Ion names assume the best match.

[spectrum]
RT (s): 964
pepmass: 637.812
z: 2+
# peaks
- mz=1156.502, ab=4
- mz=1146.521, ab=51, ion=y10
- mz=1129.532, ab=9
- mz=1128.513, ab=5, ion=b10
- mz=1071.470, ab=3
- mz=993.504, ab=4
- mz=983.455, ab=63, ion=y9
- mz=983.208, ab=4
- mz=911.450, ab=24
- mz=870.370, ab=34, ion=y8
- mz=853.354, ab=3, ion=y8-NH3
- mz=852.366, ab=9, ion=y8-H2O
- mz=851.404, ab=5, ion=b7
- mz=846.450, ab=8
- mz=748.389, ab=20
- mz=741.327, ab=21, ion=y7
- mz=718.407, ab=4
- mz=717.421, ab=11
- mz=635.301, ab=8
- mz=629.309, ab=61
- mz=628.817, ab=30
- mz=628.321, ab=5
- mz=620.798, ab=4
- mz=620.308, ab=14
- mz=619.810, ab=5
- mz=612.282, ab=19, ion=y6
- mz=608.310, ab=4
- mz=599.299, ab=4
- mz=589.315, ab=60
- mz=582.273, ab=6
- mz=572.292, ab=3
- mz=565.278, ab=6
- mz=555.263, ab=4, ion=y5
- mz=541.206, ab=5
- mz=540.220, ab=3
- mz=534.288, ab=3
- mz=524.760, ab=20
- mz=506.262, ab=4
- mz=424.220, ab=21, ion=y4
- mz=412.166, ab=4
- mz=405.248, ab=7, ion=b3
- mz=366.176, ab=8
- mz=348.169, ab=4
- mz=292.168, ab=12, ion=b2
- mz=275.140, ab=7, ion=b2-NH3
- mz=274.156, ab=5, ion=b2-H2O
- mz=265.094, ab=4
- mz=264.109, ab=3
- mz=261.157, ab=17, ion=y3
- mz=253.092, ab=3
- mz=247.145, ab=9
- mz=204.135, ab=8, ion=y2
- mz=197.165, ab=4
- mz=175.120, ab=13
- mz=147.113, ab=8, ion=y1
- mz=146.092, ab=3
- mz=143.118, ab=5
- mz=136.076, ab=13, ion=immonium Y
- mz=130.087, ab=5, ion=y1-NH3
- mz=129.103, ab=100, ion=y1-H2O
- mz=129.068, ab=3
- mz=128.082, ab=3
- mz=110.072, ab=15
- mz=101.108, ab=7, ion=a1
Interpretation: KYIEEGMYGGK 99%
Molecular formula: C57H87N13O18S | Calculated monoisotopic mass: 1273.6013 Da | Matched intensity: 50% | Cleavages seen: 10 of 10 | Order not fixed by the main ion series: none

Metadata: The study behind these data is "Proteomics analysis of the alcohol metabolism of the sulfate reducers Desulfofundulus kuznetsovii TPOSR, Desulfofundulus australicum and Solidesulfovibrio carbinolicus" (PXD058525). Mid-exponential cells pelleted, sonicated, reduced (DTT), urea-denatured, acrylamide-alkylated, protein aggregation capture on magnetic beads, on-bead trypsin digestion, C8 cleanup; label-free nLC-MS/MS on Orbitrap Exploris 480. The sample: material: cells; genotype: wild type; treatment: electron donor: methanol; dose: 20 mM; medium: sulfate basal medium with cobalt and vitamin B12; time: mid-exponential phase. Protease: trypsin. MS/MS on Orbitrap Exploris 480, fragmentation by HCD.